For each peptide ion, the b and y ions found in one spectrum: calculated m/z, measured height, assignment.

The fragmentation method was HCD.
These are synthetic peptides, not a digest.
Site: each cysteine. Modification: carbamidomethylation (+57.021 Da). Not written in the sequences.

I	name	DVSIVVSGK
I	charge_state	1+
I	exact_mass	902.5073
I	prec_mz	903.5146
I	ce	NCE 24
m/z  height  assignment
204.134  30  y2
291.166  440  y3
302.135  70  b3
390.235  699  y4
415.219  430  b4
489.303  410  y5
514.287  999  b5
602.387  100  y6
613.356  549  b6
689.419  170  y7
700.388  260  b7
757.409  50  b8
788.488  170  y8

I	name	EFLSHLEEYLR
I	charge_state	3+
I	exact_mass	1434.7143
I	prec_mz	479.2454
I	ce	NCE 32
m/z  height  assignment
175.119  250  y1
277.118  40  b2
288.203  200  y2
451.266  360  y3
480.251  829  y7++
523.767  999  y8++
580.309  799  y4
653.843  80  y10++
709.352  679  y5
822.436  899  y6
959.495  60  y7
1046.526  30  y8

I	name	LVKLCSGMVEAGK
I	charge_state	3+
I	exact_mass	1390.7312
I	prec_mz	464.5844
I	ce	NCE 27
m/z  height  assignment
147.113  70  y1
204.134  110  y2
213.160  110  b2
252.145  70  y5++
275.171  220  y3
307.688  30  b5++
317.665  30  y6++
341.255  20  b3
379.715  10  b7++
404.214  280  y4
454.339  20  b4
503.282  460  y5
590.297  999  y11++
614.369  10  b5
634.323  160  y6
639.831  799  y12++
691.344  170  y7
701.401  10  b6
758.423  150  b7
778.376  140  y8
889.463  100  b8
938.407  110  y9
1051.491  170  y10